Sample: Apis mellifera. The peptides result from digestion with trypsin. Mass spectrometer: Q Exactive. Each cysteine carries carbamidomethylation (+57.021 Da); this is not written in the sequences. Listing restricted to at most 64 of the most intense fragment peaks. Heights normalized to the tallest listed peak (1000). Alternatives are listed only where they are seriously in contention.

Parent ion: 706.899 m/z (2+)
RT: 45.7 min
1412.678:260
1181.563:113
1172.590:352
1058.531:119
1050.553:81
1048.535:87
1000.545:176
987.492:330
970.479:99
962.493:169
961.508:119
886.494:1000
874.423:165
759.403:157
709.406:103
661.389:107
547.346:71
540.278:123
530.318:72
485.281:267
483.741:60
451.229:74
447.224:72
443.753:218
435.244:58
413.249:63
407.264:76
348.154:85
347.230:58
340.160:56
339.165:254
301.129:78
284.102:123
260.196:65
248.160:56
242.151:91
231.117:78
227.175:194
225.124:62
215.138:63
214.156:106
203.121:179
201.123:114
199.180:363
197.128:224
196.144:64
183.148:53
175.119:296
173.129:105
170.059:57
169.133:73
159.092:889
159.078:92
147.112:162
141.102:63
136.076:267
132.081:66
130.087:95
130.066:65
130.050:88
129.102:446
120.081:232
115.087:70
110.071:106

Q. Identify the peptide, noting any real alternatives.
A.
- LLWNPQNTVVTK (99%)

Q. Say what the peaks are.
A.
| m/z | ion |
|---|---|
| 129.102 | y1-H2O |
| 130.087 | y1-NH3 |
| 147.112 | y1 |
| 159.092 | immonium W |
| 199.180 | a2 |
| 227.175 | b2 |
| 248.160 | y2 |
| 340.160 | internal NPQ |
| 347.230 | y3 |
| 413.249 | b3 |
| 435.244 | y8-NH3++ |
| 443.753 | y8++ |
| 530.318 | y5-NH3 |
| 540.278 | internal PQNTV |
| 547.346 | y5 |
| 661.389 | y6 |
| 886.494 | y8 |
| 1000.545 | y9 |

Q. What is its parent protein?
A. AP-1 complex subunit gamma (LOC412884, A0A7M7MRZ2), residues 566 to 577.

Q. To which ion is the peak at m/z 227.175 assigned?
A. m/z 227.175 is assigned as b2, that is, the first 2 residues (LL), charge 1+.

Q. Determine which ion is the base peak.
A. m/z 886.494 is labelled y8, which refers to the last 8 residues (PQNTVVTK), charge 1+.

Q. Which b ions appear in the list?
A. b2 and b3.